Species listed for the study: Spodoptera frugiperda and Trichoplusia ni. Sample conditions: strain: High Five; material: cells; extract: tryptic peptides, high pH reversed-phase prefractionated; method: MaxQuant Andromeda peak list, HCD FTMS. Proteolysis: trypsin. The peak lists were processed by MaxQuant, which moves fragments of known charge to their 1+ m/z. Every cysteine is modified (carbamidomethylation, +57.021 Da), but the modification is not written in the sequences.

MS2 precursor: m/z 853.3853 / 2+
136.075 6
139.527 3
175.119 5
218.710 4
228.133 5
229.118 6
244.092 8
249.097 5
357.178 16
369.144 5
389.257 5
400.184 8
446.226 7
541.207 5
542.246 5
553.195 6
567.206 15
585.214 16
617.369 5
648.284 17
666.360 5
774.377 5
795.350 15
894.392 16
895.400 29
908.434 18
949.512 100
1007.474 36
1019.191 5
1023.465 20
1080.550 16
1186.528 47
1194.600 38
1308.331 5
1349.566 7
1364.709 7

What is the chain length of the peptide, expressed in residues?
Length: 14 residues.

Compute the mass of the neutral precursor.
1704.756 Da, which is the difference m/z − 1.00728 multiplied by 2.

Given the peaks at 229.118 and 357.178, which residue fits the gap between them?
The observed gap, 128.060, agrees with the residue mass of glutamine (Q), 128.059.

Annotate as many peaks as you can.
y4 446.226
y6 +SD 648.284
y7 +F 795.350
y8 +L 908.434
y9 +D 1023.465
y10 +Y 1186.528
b2 +ID 229.118
b3 +Q 357.178
b7-NH3 894.392
imm Y 136.075

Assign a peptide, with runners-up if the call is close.
IDQYYDLFSDDSPK, very strong, 99%